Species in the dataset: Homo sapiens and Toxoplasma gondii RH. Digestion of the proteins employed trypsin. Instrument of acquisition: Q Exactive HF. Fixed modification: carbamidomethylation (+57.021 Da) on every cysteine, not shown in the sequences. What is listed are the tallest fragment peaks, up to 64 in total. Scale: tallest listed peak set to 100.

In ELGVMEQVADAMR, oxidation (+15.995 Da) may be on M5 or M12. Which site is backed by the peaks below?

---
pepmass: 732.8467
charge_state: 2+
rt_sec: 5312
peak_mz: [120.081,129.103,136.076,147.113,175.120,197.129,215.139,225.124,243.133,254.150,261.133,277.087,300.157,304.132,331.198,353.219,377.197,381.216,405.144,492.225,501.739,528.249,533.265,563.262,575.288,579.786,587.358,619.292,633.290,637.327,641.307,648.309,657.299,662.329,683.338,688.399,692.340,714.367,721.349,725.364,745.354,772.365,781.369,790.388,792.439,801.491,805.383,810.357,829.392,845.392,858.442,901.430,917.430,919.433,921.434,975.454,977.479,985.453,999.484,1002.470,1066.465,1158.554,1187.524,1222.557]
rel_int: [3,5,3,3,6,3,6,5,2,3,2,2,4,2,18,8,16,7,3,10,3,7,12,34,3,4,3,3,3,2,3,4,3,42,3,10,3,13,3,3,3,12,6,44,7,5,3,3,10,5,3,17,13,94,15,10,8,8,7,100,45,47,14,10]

Fits M5, not M12: y6 at 662.329, y7 at 790.388 and y8 at 919.433. The answer is M5, corresponding to ELGVM(+15.99)EQVADAMR.

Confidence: firm
Interpreted peaks: 175.120 -> y1, 215.139 -> a2, 225.124 -> b2-18, 243.133 -> b2, 277.087 -> M(+15.99)E internal, 300.157 -> b3, 304.132 -> GVM(+15.99) internal, 377.197 -> y3, 381.216 -> b4-18, 405.144 -> M(+15.99)EQ internal, 492.225 -> y4, 528.249 -> b5-18, 563.262 -> y5, 657.299 -> b6-18, 662.329 -> y6, 790.388 -> y7, 901.430 -> y8-18, 919.433 -> y8, 1002.470 -> y9-64, 1066.465 -> y9, 1158.554 -> y11-64, 1222.557 -> y11